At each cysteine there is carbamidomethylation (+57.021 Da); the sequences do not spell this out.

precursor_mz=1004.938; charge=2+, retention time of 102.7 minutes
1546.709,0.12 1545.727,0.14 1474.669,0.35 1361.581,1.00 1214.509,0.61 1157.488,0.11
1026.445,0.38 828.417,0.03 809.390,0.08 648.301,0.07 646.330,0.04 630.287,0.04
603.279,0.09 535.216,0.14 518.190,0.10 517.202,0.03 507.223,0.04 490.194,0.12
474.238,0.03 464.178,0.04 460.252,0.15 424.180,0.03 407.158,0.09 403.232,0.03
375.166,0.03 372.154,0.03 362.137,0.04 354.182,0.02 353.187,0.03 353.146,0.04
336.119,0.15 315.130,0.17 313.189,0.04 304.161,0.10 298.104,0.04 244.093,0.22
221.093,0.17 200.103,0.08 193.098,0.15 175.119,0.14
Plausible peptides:
  GYDQAIFGMGCYWGVER (firm, 99%)
Intensity explained: 85%
Source protein: Peptide methionine sulfoxide reductase MsrA (msrA, A1AZN9)
Organism: Paracoccus denitrificans
Order not fixed by the main ion series: G1-Y2, G10-C11
Marked peaks:
175.12  y1
193.10  a2
200.10  int(QA)
221.09  b2
244.09  int(DQ)
304.16  y2
313.19  int(QAI)
315.13  int(DQA)
336.12  b3
403.23  y3
407.16  int(YDQ)
460.25  y4
464.18  b4
507.22  a5
517.20  b5-H2O
518.19  b5-NH3
535.22  b5
630.29  b6-H2O
646.33  y5
648.30  b6
809.39  y6
1026.45  y8
1157.49  y9
1214.51  y10
1361.58  y11
1474.67  y12

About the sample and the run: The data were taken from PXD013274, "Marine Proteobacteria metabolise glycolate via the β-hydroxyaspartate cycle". Origin (species): Paracoccus denitrificans PD1222. Experimental condition: strain: PD1222; material: cells; time: mid-exponential phase; extract: SDS lysate, tryptic peptides (SP3). Proteins were digested with trypsin. Instrument used: Q Exactive.